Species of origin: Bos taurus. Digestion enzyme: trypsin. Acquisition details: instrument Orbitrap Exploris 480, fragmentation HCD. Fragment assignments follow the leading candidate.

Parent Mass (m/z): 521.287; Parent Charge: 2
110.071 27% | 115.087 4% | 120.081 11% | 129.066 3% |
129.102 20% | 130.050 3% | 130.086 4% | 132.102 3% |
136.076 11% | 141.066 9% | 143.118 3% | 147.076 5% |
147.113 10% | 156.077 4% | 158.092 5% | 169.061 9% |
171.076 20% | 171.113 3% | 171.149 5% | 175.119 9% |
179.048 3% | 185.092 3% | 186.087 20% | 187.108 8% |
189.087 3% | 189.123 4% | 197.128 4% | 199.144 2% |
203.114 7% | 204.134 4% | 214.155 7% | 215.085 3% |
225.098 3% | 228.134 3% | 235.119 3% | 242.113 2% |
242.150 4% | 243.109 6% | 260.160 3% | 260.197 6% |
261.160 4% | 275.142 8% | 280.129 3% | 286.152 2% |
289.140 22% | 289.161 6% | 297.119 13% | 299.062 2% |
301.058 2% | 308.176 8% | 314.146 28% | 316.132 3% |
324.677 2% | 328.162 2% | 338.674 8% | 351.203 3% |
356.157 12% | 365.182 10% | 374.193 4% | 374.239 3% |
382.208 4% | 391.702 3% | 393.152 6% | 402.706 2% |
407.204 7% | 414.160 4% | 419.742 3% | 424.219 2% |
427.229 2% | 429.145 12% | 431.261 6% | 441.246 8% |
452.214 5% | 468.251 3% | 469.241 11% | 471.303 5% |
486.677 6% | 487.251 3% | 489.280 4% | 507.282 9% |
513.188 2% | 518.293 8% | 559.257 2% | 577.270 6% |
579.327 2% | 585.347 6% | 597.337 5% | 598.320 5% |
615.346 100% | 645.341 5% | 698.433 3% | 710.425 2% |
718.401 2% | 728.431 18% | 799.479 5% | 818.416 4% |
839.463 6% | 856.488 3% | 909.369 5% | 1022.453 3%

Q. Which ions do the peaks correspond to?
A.
  147.113 y1 +K
  260.197 y2 +L
  374.239 y3 +N
  431.261 y4 +G
  518.293 y5 +S
  615.346 y6 +P
  308.176 y6++
  728.431 y7 +L
  856.488 y8 +Q
  186.087 b2 +AN
  314.146 b3 +Q
  427.229 b4 +L
  129.102 y1-H2O
  130.086 y1-NH3
  597.337 y6-H2O
  598.320 y6-NH3
  710.425 y7-H2O
  839.463 y8-NH3
  419.742 y8-H2O++
  169.061 b2-NH3
  297.119 b3-NH3
  158.092 a2
  286.152 a3
  242.113 int. PSG
  356.157 int. PSGN
  469.241 int. PSGNL

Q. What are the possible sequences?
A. {"ANQLPSGNLK": "confident, 99%"}

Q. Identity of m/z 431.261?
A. m/z: 431.261 | Ion: y4 | Description: the last 4 residues (GNLK), charge 1+

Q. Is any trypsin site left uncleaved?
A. No missed sites.

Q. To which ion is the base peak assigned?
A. The ion y6 gives the peak at m/z 615.346; it corresponds to the last 6 residues (PSGNLK), charge 1+.

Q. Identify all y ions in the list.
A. y1, y2, y3, y4, y5, y6, y7 and y8.